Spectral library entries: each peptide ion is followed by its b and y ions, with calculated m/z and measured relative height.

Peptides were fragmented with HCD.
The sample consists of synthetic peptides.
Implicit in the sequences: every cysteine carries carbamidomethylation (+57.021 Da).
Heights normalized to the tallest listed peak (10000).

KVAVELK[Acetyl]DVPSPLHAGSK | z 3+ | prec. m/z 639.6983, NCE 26
mz=147.113; intensity=700; ann=y1
mz=291.166; intensity=700; ann=y3
mz=355.203; intensity=300; ann=y7++
mz=362.203; intensity=200; ann=y4
mz=398.276; intensity=700; ann=b4
mz=405.758; intensity=200; ann=b7++
mz=447.246; intensity=4299; ann=y9++
mz=463.271; intensity=1500; ann=b8++
mz=496.780; intensity=1100; ann=y10++
mz=527.319; intensity=200; ann=b5
mz=561.332; intensity=200; ann=b10++
mz=639.346; intensity=10000; ann=y12++
mz=709.399; intensity=1400; ann=y7
mz=796.431; intensity=1300; ann=y8
mz=810.508; intensity=600; ann=b7
mz=845.462; intensity=1600; ann=y16++
mz=893.484; intensity=7700; ann=y9
mz=894.996; intensity=300; ann=y17++
mz=925.535; intensity=3899; ann=b8
mz=992.552; intensity=400; ann=y10
mz=1024.604; intensity=2100; ann=b9
mz=1107.579; intensity=500; ann=y11

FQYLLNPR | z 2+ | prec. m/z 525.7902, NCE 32
mz=175.119; intensity=200; ann=y1
mz=272.172; intensity=1000; ann=y2
mz=276.134; intensity=3999; ann=b2
mz=386.215; intensity=1100; ann=y3
mz=439.198; intensity=700; ann=b3
mz=499.299; intensity=2300; ann=y4
mz=612.383; intensity=2800; ann=y5
mz=775.446; intensity=10000; ann=y6
mz=903.505; intensity=400; ann=y7

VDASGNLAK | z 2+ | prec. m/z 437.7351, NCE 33
mz=147.113; intensity=1700; ann=y1
mz=215.103; intensity=7500; ann=b2
mz=218.150; intensity=2200; ann=y2
mz=286.140; intensity=600; ann=b3
mz=331.234; intensity=1700; ann=y3
mz=445.277; intensity=700; ann=y4
mz=502.298; intensity=2800; ann=y5
mz=589.330; intensity=5000; ann=y6
mz=660.367; intensity=9502; ann=y7
mz=775.394; intensity=10000; ann=y8

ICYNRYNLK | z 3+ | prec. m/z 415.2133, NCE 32
mz=147.113; intensity=7700; ann=y1
mz=260.197; intensity=2500; ann=y2
mz=274.122; intensity=900; ann=b2
mz=354.168; intensity=100; ann=b5++
mz=374.240; intensity=600; ann=y3
mz=404.227; intensity=1400; ann=y6++
mz=437.185; intensity=200; ann=b3
mz=485.759; intensity=5400; ann=y7++
mz=492.721; intensity=400; ann=b7++
mz=537.303; intensity=600; ann=y4
mz=549.263; intensity=800; ann=b8++
mz=565.774; intensity=10000; ann=y8++
mz=693.404; intensity=500; ann=y5
mz=707.329; intensity=100; ann=b5
mz=807.447; intensity=2600; ann=y6
mz=970.510; intensity=700; ann=y7
mz=984.436; intensity=2200; ann=b7

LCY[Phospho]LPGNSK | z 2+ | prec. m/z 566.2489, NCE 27
mz=147.113; intensity=400; ann=y1
mz=234.145; intensity=600; ann=y2
mz=274.122; intensity=3799; ann=b2
mz=348.188; intensity=300; ann=y3
mz=405.209; intensity=700; ann=y4
mz=502.262; intensity=10000; ann=y5
mz=509.707; intensity=9102; ann=y8++
mz=517.152; intensity=5400; ann=b3
mz=615.346; intensity=2400; ann=y6
mz=630.236; intensity=2700; ann=b4
mz=727.288; intensity=200; ann=b5
mz=784.310; intensity=100; ann=b6
mz=858.376; intensity=9800; ann=y7
mz=898.353; intensity=200; ann=b7
mz=985.385; intensity=200; ann=b8
mz=1018.406; intensity=3101; ann=y8

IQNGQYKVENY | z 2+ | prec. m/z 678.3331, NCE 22
mz=182.081; intensity=2500; ann=y1
mz=242.150; intensity=7500; ann=b2
mz=296.124; intensity=2900; ann=y2
mz=356.193; intensity=1200; ann=b3
mz=413.214; intensity=500; ann=b4
mz=425.167; intensity=1100; ann=y3
mz=524.235; intensity=600; ann=y4
mz=530.775; intensity=1100; ann=b9++
mz=541.273; intensity=1100; ann=b5
mz=621.791; intensity=2300; ann=y10++
mz=652.330; intensity=1400; ann=y5
mz=704.336; intensity=700; ann=b6
mz=815.393; intensity=2100; ann=y6
mz=931.500; intensity=1500; ann=b8
mz=943.452; intensity=600; ann=y7
mz=1000.473; intensity=2700; ann=y8
mz=1060.542; intensity=4299; ann=b9
mz=1114.516; intensity=10000; ann=y9

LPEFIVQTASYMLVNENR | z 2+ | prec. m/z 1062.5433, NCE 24
mz=175.119; intensity=3333; ann=y1
mz=289.162; intensity=1666; ann=y2
mz=340.187; intensity=1666; ann=b3
mz=487.255; intensity=9165; ann=b4
mz=532.247; intensity=7500; ann=y4
mz=600.339; intensity=8335; ann=b5
mz=631.316; intensity=3333; ann=y5
mz=699.408; intensity=5835; ann=b6
mz=744.400; intensity=3333; ann=y6
mz=827.466; intensity=2500; ann=b7
mz=875.440; intensity=4167; ann=y7
mz=928.514; intensity=1666; ann=b8
mz=999.551; intensity=3333; ann=b9
mz=1006.001; intensity=2500; ann=y17++
mz=1038.504; intensity=4167; ann=y8
mz=1086.583; intensity=1666; ann=b10
mz=1125.536; intensity=8335; ann=y9
mz=1196.573; intensity=5835; ann=y10
mz=1297.620; intensity=7500; ann=y11
mz=1425.679; intensity=7500; ann=y12
mz=1524.748; intensity=10000; ann=y13
mz=1592.839; intensity=1666; ann=b14
mz=1637.832; intensity=1666; ann=y14

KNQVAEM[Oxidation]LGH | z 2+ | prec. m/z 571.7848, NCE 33
mz=156.077; intensity=10000; ann=y1
mz=213.098; intensity=5400; ann=y2
mz=243.145; intensity=1200; ann=b2
mz=326.182; intensity=1899; ann=y3
mz=337.152; intensity=600; ann=y6++
mz=371.204; intensity=800; ann=b3
mz=470.272; intensity=700; ann=b4
mz=473.218; intensity=1100; ann=y4
mz=541.309; intensity=400; ann=b5
mz=602.260; intensity=800; ann=y5
mz=670.352; intensity=500; ann=b6
mz=673.297; intensity=2500; ann=y6
mz=772.366; intensity=1200; ann=y7
mz=817.387; intensity=400; ann=b7
mz=900.424; intensity=400; ann=y8
mz=930.471; intensity=200; ann=b8
mz=987.493; intensity=400; ann=b9
mz=1014.467; intensity=800; ann=y9

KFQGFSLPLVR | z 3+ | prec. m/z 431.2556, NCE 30
mz=175.119; intensity=700; ann=y1
mz=242.666; intensity=4600; ann=y4++
mz=274.187; intensity=700; ann=y2
mz=348.179; intensity=200; ann=b6++
mz=387.271; intensity=1500; ann=y3
mz=404.229; intensity=200; ann=b3
mz=461.251; intensity=500; ann=b4
mz=484.324; intensity=10000; ann=y4
mz=597.408; intensity=200; ann=y5
mz=608.319; intensity=500; ann=b5
mz=684.440; intensity=300; ann=y6
mz=695.351; intensity=2000; ann=b6
mz=808.435; intensity=400; ann=b7

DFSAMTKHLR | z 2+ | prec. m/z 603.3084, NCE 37
mz=175.119; intensity=4900; ann=y1
mz=263.103; intensity=5698; ann=b2
mz=288.203; intensity=2100; ann=y2
mz=327.706; intensity=600; ann=y5++
mz=350.135; intensity=2300; ann=b3
mz=393.226; intensity=1500; ann=y6++
mz=421.172; intensity=500; ann=b4
mz=425.262; intensity=5098; ann=y3
mz=428.745; intensity=1600; ann=y7++
mz=472.261; intensity=2300; ann=y8++
mz=545.795; intensity=700; ann=y9++
mz=552.212; intensity=200; ann=b5
mz=553.357; intensity=4500; ann=y4
mz=654.405; intensity=8701; ann=y5
mz=785.445; intensity=7900; ann=y6
mz=856.482; intensity=5898; ann=y7
mz=943.514; intensity=10000; ann=y8

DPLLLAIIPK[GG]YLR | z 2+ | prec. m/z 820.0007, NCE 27
mz=175.119; intensity=300; ann=y1
mz=213.087; intensity=700; ann=b2
mz=288.203; intensity=200; ann=y2
mz=326.171; intensity=7998; ann=b3
mz=439.255; intensity=8101; ann=b4
mz=451.266; intensity=200; ann=y3
mz=552.339; intensity=6299; ann=b5
mz=600.877; intensity=200; ann=y9++
mz=623.376; intensity=8701; ann=b6
mz=657.419; intensity=300; ann=y10++
mz=693.404; intensity=100; ann=y4
mz=713.961; intensity=100; ann=y11++
mz=736.460; intensity=5098; ann=b7
mz=762.487; intensity=400; ann=y12++
mz=790.457; intensity=10000; ann=y5
mz=849.544; intensity=1801; ann=b8
mz=903.541; intensity=6602; ann=y6
mz=1016.625; intensity=6699; ann=y7
mz=1087.662; intensity=8599; ann=y8
mz=1200.746; intensity=7100; ann=y9
mz=1313.830; intensity=1300; ann=y10
mz=1426.914; intensity=200; ann=y11

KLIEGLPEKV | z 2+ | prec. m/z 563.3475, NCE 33
mz=242.186; intensity=1667; ann=b2
mz=246.181; intensity=5715; ann=y2
mz=355.270; intensity=1906; ann=b3
mz=375.224; intensity=714; ann=y3
mz=472.277; intensity=10000; ann=y4
mz=484.313; intensity=953; ann=b4
mz=541.334; intensity=1190; ann=b5
mz=585.361; intensity=476; ann=y5
mz=642.382; intensity=1667; ann=y6
mz=654.419; intensity=5477; ann=b6
mz=751.471; intensity=476; ann=b7
mz=771.425; intensity=2144; ann=y7
mz=880.514; intensity=3096; ann=b8
mz=884.509; intensity=3573; ann=y8
mz=997.593; intensity=1667; ann=y9

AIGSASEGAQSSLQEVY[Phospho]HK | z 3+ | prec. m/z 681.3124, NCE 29
mz=147.113; intensity=700; ann=y1
mz=185.128; intensity=3501; ann=b2
mz=242.150; intensity=700; ann=b3
mz=284.172; intensity=600; ann=y2
mz=329.182; intensity=400; ann=b4
mz=527.201; intensity=1700; ann=y3
mz=626.270; intensity=800; ann=y4
mz=649.792; intensity=200; ann=y10++
mz=685.311; intensity=200; ann=y11++
mz=713.822; intensity=2200; ann=y12++
mz=755.312; intensity=800; ann=y5
mz=778.343; intensity=900; ann=y13++
mz=821.859; intensity=3799; ann=y14++
mz=857.378; intensity=2000; ann=y15++
mz=883.371; intensity=400; ann=y6
mz=900.894; intensity=1400; ann=y16++
mz=929.404; intensity=10000; ann=y17++
mz=996.455; intensity=700; ann=y7
mz=1083.487; intensity=1100; ann=y8
mz=1170.519; intensity=2100; ann=y9
mz=1369.615; intensity=200; ann=y11
mz=1426.636; intensity=800; ann=y12

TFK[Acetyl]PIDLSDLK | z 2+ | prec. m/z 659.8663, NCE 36
mz=147.113; intensity=1000; ann=y1
mz=249.123; intensity=1200; ann=b2
mz=260.197; intensity=2100; ann=y2
mz=375.224; intensity=600; ann=y3
mz=419.229; intensity=2700; ann=b3
mz=450.755; intensity=600; ann=y8++
mz=462.256; intensity=1400; ann=y4
mz=535.808; intensity=600; ann=y9++
mz=575.340; intensity=1801; ann=y5
mz=690.367; intensity=2000; ann=y6
mz=803.451; intensity=900; ann=y7
mz=857.477; intensity=100; ann=b7
mz=900.504; intensity=10000; ann=y8
mz=1070.609; intensity=1300; ann=y9